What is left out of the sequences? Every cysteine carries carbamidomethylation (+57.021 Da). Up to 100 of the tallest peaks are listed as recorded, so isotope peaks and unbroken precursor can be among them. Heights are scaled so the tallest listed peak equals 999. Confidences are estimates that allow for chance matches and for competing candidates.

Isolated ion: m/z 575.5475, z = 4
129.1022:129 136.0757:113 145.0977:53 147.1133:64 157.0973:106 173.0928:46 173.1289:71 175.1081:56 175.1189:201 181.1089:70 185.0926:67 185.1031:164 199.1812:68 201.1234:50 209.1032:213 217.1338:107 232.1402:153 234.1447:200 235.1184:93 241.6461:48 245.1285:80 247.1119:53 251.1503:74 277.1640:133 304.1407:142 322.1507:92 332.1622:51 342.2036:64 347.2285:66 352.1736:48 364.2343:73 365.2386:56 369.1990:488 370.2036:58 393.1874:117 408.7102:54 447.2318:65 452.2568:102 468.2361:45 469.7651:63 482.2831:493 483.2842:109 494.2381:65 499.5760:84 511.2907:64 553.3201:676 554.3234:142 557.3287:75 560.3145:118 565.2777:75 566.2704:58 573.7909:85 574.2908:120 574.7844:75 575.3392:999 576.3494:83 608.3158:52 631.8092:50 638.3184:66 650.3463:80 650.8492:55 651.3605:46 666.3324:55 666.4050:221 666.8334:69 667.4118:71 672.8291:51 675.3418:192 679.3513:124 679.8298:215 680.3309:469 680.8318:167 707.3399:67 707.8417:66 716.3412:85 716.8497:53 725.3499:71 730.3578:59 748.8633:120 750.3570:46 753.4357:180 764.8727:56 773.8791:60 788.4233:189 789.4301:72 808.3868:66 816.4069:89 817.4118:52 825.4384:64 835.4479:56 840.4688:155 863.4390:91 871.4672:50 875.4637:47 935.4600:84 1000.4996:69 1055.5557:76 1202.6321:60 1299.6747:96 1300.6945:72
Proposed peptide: SPHATAQGLHPFSQSSLALHGR (confidence 99%)
Mods: none | Monoisotopic mass: 2298.1618 Da | Mass error: -0.4 ppm | Residues whose order the peaks leave open: S1-P2, Q7-G8
Identified fragments: 553.3201 [y5] | 482.2831 [y4] | 369.1990 [y3] | 666.4050 [y6] | 209.1032 [HA internal] | 175.1189 [y1] | 753.4357 [y7] | 185.1031 [y3^2+] | 840.4688 [y8] | 232.1402 [y2] | 554.3234 [y5 iso1] | 304.1407 [b3-H2O] | 277.1640 [y5^2+] | 393.1874 [b4] | 483.2842 [y4 iso1] | 217.1338 [PF-CO internal] | 157.0973 [a2] | 1299.6747 [y12] | 235.1184 [PH internal] | 322.1507 [b3] | 863.4390 [b9] | 245.1285 [PF internal] | 650.3463 [y12^2+] | 1055.5557 [y10] | 565.2777 [b6] | 251.1503 [LH internal] | 667.4118 [y6 iso1] | 173.1289 [SL-CO internal] | 181.1089 [HA-CO internal] | 666.8334 [b13^2+ iso1] | 1000.4996 [b10] | 185.0926 [b2] | 808.3868 [b16-H2O^2+] | 494.2381 [b5] | 773.8791 [b15^2+] | 1202.6321 [y11] | 730.3578 [b14^2+] | 370.2036 [y3 iso1] | 764.8727 [b15-H2O^2+] | 835.4479 [a9] | 666.3324 [b13^2+] | 650.8492 [y12^2+ iso1] | 145.0977 [AT-CO internal] | 332.1622 [PFS internal] | 201.1234 [SL internal] | 352.1736 [y3-NH3] | 241.6461 [y4^2+] | 173.0928 [AT internal] | 750.3570 [b8]

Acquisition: Biological source: Homo sapiens. Sample details: clinical group: histologically normal; time: fetal; material: heart; extract: basic reversed-phase peptide fractionation; method: basic reversed-phase fractionation, LTQ Orbitrap Elite; fraction: 22. The digestion used trypsin. Which fragmentation method? HCD.